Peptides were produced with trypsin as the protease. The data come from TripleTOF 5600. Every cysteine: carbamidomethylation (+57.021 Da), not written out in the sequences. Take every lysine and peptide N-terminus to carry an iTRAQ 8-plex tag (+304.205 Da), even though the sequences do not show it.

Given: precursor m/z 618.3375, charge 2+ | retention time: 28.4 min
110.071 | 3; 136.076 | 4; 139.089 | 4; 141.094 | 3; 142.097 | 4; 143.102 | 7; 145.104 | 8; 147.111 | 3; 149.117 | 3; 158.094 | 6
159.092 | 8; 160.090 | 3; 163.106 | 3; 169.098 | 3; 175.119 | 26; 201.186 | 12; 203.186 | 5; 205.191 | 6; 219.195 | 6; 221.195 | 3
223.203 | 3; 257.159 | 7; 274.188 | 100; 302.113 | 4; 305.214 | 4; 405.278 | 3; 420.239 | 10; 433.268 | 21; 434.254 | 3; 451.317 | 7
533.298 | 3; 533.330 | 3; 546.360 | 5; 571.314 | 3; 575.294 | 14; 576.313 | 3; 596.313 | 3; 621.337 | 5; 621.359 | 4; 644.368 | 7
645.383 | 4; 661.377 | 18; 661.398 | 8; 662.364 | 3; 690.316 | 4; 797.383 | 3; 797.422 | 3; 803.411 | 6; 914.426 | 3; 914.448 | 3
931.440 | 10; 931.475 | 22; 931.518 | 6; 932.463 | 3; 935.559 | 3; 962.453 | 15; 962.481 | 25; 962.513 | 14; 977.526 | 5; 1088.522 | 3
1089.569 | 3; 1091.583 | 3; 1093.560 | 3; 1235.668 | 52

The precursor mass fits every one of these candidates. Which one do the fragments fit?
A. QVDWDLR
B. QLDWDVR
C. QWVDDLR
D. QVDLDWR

QLDWDVR, choice B.

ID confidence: 98%
Fragment ions: 175.119 y1; 274.188 y2; 575.294 y4; 690.316 y5; 803.411 y6; 433.268 b1; 546.360 b2; 661.377 b3; 962.481 b5; 158.094 y1-NH3; 257.159 y2-NH3; 644.368 b3-NH3; 405.278 a1; 1235.668 precursor; 302.113 int. DW; 159.092 immonium W; 305.214 intact tag